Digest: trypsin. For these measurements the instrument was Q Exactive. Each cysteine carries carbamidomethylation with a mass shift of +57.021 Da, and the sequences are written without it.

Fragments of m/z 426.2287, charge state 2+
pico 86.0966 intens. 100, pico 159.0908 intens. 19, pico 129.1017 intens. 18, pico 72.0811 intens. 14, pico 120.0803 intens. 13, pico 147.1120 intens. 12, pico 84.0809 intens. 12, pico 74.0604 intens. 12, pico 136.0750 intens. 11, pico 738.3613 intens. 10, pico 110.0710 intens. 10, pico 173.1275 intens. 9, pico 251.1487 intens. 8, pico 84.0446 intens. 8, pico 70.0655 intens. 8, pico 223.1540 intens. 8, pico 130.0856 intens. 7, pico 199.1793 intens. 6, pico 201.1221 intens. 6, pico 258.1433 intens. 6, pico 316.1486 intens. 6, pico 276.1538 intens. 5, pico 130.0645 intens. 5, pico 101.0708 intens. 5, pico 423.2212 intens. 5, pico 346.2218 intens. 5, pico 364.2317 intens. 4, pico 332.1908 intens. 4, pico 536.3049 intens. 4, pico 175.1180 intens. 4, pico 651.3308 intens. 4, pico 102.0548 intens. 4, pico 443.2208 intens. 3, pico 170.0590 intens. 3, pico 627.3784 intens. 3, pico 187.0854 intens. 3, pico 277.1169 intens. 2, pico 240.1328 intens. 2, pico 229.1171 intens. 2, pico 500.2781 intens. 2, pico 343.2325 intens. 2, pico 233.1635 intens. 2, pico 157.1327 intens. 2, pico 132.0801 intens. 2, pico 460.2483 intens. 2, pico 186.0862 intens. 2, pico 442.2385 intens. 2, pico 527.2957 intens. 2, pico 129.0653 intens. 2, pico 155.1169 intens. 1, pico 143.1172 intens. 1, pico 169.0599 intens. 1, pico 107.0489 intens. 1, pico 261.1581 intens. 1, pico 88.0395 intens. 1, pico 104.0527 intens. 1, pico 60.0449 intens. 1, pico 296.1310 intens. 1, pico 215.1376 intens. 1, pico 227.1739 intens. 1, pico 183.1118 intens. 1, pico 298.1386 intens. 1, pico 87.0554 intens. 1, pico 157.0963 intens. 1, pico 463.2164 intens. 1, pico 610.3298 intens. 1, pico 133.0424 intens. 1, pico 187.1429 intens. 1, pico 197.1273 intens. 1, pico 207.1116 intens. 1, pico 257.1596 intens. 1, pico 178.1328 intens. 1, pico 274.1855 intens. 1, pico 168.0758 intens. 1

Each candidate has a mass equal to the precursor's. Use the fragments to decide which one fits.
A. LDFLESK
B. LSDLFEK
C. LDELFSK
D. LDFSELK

B.

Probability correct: 0.99
What each peak is:
60.0449 Imm-S
84.0446 Imm-E-H2O
84.0809 Imm-K-NH3
86.0966 Imm-L/I
88.0395 Imm-D
102.0548 Imm-E
120.0803 Imm-F
129.1017 y1-H2O+
130.0856 y1-NH3+
147.1120 y1+
173.1275 a2+
183.1118 b2-H2O+
201.1221 b2+
229.1171 int DL
233.1635 int LF-CO
258.1433 y2-H2O+
261.1581 int LF
276.1538 y2+
277.1169 int FE
298.1386 b3-H2O+
316.1486 b3+
423.2212 y3+
463.2164 int SDLF
536.3049 y4+
651.3308 y5+
738.3613 y6+
Likely interfering peptide: HIIYTWQGQK (3+), giving b2+ 251.1487, y3+ 332.1908, b3+ 364.2317, y4+ 460.2483, b4+ 527.2957